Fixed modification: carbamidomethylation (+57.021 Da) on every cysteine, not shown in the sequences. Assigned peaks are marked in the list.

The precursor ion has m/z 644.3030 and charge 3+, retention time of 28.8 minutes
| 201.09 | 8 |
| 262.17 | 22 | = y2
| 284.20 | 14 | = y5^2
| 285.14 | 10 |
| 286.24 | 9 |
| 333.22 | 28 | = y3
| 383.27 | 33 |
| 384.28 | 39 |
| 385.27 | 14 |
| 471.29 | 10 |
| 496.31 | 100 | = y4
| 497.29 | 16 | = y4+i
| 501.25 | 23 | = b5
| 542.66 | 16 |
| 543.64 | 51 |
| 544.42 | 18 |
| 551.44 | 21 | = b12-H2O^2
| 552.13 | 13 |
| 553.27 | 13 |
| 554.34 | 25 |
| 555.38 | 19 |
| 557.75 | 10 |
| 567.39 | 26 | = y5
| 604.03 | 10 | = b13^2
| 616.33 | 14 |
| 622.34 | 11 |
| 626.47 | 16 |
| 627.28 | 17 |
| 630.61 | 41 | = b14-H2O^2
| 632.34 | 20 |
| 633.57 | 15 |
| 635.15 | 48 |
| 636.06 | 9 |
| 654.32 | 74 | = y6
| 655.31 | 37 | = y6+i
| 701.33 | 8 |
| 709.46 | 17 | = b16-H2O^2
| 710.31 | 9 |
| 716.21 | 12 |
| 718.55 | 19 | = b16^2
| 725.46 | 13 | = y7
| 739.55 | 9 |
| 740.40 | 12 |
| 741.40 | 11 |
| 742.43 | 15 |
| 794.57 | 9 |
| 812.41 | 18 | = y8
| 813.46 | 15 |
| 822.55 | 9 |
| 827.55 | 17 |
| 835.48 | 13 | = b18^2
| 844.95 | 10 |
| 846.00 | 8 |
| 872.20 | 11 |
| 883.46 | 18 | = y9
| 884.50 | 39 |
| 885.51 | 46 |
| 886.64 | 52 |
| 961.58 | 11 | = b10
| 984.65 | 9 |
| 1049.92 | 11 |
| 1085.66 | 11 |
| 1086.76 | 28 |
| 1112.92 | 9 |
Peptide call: AVVCASTGNTSASASAYASR
Match probability: 0.99
Alternative assignments: n/a
Mass error: +1.1 ppm
Matched intensity: 40%
Bond coverage: 10 of 19
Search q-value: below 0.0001
Order not fixed by the main ion series: A1-A5, S6-T10, S19-R20

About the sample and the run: Derived from Cutibacterium granulosum DSM 20700. Protease for the digest: trypsin. Instrument = Orbitrap Fusion Lumos; fragmentation = CID. The fragment scans are low resolution (about ±0.5 m/z).